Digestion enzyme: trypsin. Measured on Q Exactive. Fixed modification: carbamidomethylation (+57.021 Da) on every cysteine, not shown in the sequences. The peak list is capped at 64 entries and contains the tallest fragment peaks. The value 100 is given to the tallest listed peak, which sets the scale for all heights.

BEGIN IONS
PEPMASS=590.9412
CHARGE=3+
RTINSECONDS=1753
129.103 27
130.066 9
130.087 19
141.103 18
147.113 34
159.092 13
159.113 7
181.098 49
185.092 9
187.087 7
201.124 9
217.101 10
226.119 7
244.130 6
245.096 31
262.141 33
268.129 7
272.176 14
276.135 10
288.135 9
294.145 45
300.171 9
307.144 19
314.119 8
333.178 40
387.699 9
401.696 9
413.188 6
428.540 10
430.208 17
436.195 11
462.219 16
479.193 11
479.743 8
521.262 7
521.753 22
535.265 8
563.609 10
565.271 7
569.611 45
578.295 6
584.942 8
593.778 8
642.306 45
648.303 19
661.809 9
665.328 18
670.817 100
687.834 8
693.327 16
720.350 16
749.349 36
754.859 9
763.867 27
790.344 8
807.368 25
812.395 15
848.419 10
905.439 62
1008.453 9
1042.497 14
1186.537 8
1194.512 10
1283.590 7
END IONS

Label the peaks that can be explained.
- 147.113: y1
- 262.141: y2
- 333.178: y3
- 462.219: y4
- 648.303: y5
- 749.349: y6
- 848.419: y7
- 905.439: y8
- 1042.497: y9
- 521.753: y9^2+
- 565.271: y10^2+
- 593.778: y11^2+
- 642.306: y12^2+
- 670.817: y13^2+
- 720.350: y14^2+
- 763.867: y15^2+
- 812.395: y16^2+
- 245.096: b2
- 129.103: y1-H2O
- 130.087: y1-NH3
- 244.130: y2-H2O
- 661.809: y13-H2O^2+
- 754.859: y15-H2O^2+
- 181.098: b2-CH4SO
- 268.129: b3-CH4SO
- 314.119: b3-H2O
- 413.188: b4-H2O
- 578.295: b7-CH4SO
- 665.328: b8-CH4SO
- 217.101: a2
- 569.611: p-CH4SO^3+
- 584.942: p-H2O^3+
- 185.092: int PS
- 201.124: int VT
- 288.135: int TW
- 436.195: int PGSHG
- 535.265: int PGSHGV
- 159.092: imm. W

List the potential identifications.
M[+15.9949]PSVGPGSHGVTWEADK [secure, 99%]

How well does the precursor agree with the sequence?
Calculation gives m/z 590.9420, hence an error of -1.4 ppm.

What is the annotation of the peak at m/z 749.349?
What appears at m/z 749.349 is y6, namely the last 6 residues (TWEADK), charge 1+.